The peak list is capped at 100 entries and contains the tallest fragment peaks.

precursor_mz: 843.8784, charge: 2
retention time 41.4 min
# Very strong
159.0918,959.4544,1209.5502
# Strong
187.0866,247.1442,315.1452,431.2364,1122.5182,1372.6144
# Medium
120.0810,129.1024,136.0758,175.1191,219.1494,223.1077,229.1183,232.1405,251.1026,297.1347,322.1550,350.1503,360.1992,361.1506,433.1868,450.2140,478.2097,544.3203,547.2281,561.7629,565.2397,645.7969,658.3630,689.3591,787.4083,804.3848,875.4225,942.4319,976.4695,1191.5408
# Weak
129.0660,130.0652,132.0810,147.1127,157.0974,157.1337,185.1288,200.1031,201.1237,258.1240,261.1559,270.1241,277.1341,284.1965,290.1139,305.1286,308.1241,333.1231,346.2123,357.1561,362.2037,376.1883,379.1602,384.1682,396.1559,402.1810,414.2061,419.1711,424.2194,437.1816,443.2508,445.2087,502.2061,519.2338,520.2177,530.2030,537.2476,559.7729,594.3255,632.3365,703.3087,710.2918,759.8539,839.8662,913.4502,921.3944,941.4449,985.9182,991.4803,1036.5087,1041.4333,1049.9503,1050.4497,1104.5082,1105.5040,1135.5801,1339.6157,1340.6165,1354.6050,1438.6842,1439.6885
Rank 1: GAWYSYN(deam)GENIAQGR
Conf.: 0.95
Also possible: none
Modified residues: deamidation on N7
Calculated monoisotopic mass: 1685.7434 Da
Precursor mass error: -0.7 ppm
Bonds covered: 12 of 14
Protein match: Protein RecA (recA, P74737)
Location: 291-305
Species: Synechocystis sp.
Precursor neutral mass: 1685.742 Da
Residues the ladder does not order: G1-A2, N7-G8
Fragment assignments: 129.0660: b2 | 136.0758: Imm-Y | 157.1337: internal IA-CO | 159.0918: Imm-W | 175.1191: y1 | 185.1288: internal IA | 200.1031: internal AQ | 223.1077: internal YS-CO | 232.1405: y2 | 251.1026: internal YS | 258.1240: internal AW | 297.1347: b3-H2O | 315.1452: b3 | 322.1550: internal WY-CO | 350.1503: internal WY | 360.1992: y3 | 414.2061: y4-NH3 | 419.1711: internal WYS-H2O | 431.2364: y4 | 437.1816: internal WYS | 450.2140: a4 | 478.2097: b4 | 537.2476: a5 | 544.3203: y5 | 547.2281: b5-H2O | 561.7629: y10++ | 565.2397: b5 | 658.3630: y6 | 710.2918: b6-H2O | 787.4083: y7 | 941.4449: y9-H2O | 942.4319: y9-NH3 | 959.4544: y9 | 1104.5082: y10-H2O | 1105.5040: y10-H2O M+1 | 1122.5182: y10 | 1191.5408: y11-H2O | 1209.5502: y11 | 1354.6050: y12-H2O | 1372.6144: y12

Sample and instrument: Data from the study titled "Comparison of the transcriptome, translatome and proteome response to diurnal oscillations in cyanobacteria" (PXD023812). Sample from Synechocystis sp. PCC 6803 substr. GT-I. Sample conditions: strain: PCC 6803 substrain GT-I; material: cells; medium: BG-11; setting: turbidostat photobioreactor, artificial day-night light regime, 7% CO2. Peptides were generated by digestion with trypsin. Instrument: Q Exactive HF (fragmentation by HCD).